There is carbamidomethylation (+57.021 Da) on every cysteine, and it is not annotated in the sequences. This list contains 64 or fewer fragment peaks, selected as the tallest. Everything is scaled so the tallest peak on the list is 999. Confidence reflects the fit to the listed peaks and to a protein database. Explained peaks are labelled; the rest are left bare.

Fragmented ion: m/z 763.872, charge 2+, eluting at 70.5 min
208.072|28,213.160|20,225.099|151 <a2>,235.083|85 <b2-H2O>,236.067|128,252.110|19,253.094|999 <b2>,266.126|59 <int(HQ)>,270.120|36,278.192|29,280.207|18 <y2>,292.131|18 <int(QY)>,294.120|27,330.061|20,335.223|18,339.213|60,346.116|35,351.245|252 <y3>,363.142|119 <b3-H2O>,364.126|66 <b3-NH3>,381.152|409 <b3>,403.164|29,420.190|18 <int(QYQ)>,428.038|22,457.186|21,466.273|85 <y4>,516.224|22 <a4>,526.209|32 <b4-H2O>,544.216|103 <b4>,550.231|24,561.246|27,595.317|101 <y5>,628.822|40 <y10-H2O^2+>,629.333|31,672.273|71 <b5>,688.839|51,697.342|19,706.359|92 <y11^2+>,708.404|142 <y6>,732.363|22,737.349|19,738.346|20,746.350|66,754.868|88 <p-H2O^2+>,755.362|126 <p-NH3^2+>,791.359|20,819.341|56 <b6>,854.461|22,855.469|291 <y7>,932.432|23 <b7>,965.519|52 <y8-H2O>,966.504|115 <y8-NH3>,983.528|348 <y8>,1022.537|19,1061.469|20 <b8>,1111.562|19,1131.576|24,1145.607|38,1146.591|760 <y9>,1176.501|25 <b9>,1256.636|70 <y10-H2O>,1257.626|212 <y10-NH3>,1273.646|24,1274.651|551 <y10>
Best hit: DHQYQFLEDAVR[+6.0201], 99%
Intensity explained: 86%
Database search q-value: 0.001
Protein: Transcription intermediary factor 1-beta (TRIM28, Q13263)
Residues: 239-250
Precursor neutral mass: 1525.729 Da
Order not shown by the fragments: V11-R12

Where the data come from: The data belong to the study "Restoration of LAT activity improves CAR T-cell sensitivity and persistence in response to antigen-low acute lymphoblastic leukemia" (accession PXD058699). The sample derives from Homo sapiens. The sample: strain: Jurkat (CD22BBz CAR clone) co-incubated with NALM6; material: cells; time: 15 min co-incubation; extract: phosphopeptides (TiO2 and Fe-NTA enrichment); fraction: high pH fraction 11. Protein cleavage by trypsin. MS instrument: Q Exactive HF-X | fragmentation: HCD.